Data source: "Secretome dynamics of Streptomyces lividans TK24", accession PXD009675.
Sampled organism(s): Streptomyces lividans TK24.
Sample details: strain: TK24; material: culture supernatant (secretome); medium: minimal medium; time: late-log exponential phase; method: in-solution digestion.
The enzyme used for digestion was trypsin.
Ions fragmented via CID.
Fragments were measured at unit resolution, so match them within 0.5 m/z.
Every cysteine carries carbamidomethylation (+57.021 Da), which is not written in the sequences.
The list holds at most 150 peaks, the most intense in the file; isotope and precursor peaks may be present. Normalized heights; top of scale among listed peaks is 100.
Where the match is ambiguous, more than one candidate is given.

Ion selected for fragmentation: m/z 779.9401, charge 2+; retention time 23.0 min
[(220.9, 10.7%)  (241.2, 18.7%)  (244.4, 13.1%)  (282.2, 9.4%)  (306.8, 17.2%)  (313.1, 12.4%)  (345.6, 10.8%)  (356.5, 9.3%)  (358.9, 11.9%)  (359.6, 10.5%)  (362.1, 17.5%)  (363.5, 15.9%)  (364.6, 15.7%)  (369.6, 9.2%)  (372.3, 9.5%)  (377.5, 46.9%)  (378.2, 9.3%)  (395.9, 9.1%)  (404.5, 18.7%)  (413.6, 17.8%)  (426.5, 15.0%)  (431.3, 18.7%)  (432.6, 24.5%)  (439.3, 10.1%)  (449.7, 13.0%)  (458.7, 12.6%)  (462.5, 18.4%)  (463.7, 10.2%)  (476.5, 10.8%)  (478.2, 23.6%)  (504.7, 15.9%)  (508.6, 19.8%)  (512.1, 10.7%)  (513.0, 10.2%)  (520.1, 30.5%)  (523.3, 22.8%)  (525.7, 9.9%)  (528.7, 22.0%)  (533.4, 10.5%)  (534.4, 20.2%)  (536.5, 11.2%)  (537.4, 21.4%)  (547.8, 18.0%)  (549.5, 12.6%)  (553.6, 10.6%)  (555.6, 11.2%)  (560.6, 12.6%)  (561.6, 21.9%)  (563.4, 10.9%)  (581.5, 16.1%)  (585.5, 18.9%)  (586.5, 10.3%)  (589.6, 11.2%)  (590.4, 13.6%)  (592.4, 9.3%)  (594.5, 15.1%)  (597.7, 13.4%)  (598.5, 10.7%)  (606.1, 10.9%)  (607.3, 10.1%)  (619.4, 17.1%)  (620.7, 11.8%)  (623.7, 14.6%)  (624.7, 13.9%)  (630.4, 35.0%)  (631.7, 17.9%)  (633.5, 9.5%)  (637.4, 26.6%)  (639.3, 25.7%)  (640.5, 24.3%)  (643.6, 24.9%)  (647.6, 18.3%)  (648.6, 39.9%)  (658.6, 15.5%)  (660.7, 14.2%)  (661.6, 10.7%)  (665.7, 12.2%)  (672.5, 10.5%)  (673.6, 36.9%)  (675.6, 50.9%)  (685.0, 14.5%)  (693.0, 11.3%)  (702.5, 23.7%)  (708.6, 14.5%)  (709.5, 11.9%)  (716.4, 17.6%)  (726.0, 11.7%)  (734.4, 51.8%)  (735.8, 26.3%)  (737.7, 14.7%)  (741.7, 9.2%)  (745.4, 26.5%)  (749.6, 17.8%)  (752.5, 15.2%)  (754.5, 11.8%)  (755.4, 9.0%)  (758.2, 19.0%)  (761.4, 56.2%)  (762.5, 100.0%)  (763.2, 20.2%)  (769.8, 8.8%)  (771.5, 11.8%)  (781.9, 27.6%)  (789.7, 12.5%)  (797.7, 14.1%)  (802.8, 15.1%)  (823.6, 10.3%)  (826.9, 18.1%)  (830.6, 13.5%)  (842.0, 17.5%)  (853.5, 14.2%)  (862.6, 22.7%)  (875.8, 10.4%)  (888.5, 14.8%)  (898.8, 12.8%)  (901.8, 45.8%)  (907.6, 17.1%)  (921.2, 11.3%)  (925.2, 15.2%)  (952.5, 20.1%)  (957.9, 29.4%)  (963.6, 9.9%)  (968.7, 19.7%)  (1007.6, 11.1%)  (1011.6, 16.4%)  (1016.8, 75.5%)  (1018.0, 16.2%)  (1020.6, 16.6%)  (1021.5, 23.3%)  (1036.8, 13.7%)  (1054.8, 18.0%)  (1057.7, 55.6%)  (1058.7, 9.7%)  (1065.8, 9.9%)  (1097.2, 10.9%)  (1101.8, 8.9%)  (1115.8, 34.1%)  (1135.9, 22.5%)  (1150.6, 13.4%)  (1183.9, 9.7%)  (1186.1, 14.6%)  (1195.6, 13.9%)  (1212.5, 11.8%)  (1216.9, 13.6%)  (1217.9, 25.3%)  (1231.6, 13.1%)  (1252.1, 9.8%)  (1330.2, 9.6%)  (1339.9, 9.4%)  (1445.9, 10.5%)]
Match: VNETVDIIGIKTEK
Conf.: 95%
Not ruled out: none in contention
Chemical formula: C68H119N17O24
Theoretical neutral mass: 1557.8614 Da
Error: +2.7 ppm
Share of listed intensity explained: 15%
Backbone bonds with an ion: 8 of 13
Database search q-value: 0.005
Source protein: Elongation factor Tu (tuf1, A0ABN4DRJ1)
Position in protein: 241-254
Observed mass: 1557.866 Da
Order not shown by the fragments: V1-N2, G9-I10, T12-K14
Assignments: 377.5: y3, 426.5: b4-H2O, 630.4: a6, 658.6: b6 or y6-NH3, 673.6: y12²⁺, 675.6: y6, 754.5: b7-NH3, 901.8: y8, 1016.8: y9, 1018.0: y9 isotope, 1054.8: b10, 1115.8: y10, 1216.9: y11